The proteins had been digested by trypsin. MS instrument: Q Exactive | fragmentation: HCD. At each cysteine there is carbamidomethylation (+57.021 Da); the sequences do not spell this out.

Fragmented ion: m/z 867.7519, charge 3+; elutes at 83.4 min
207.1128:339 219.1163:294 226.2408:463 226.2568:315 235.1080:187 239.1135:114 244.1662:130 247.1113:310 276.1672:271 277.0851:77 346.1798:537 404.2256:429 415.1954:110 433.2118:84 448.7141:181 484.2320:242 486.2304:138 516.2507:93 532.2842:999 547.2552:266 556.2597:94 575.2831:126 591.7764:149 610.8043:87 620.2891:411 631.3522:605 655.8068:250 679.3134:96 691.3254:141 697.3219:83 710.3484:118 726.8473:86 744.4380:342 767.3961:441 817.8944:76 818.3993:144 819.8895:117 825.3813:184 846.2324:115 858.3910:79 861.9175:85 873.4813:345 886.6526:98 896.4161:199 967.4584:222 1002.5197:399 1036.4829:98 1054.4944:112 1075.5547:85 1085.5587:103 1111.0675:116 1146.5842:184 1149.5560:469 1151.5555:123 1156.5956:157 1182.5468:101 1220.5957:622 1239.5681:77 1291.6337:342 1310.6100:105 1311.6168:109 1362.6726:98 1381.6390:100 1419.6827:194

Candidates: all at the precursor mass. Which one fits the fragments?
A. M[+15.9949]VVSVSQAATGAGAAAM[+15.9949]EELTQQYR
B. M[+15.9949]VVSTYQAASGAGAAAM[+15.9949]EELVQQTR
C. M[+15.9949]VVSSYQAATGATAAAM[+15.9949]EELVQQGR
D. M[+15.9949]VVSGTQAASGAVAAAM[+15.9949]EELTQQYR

Answer: B (M[+15.9949]VVSTYQAASGAGAAAM[+15.9949]EELVQQTR). Ion matches (b and y): 5 for A, 28 for B, 7 for C and 3 for D.

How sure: firm
Ions assigned: {"276.1672": "y2+", "404.2256": "y3+", "532.2842": "y4+", "631.3522": "y5+", "744.4380": "y6+", "873.4813": "y7+", "1002.5197": "y8+", "1149.5560": "y9+", "575.2831": "y9++", "1220.5957": "y10+", "610.8043": "y10++", "1291.6337": "y11+", "1362.6726": "y12+", "1419.6827": "y13+", "710.3484": "y13++", "817.8944": "y16++", "247.1113": "b2+", "346.1798": "b3+", "433.2118": "b4+", "697.3219": "b6+", "825.3813": "b7+", "896.4161": "b8+", "967.4584": "b9+", "1054.4944": "b10+", "1182.5468": "b12+", "1239.5681": "b13+", "1310.6100": "b14+", "1381.6390": "b15+", "1085.5587": "y9-CH4SO+", "1156.5956": "y10-CH4SO+", "516.2507": "b5-H2O+", "679.3134": "b6-H2O+", "1036.4829": "b10-H2O+", "219.1163": "a2+", "277.0851": "int M[+15.9949]E", "818.3993": "y16++ isotope", "1311.6168": "b14+ isotope"}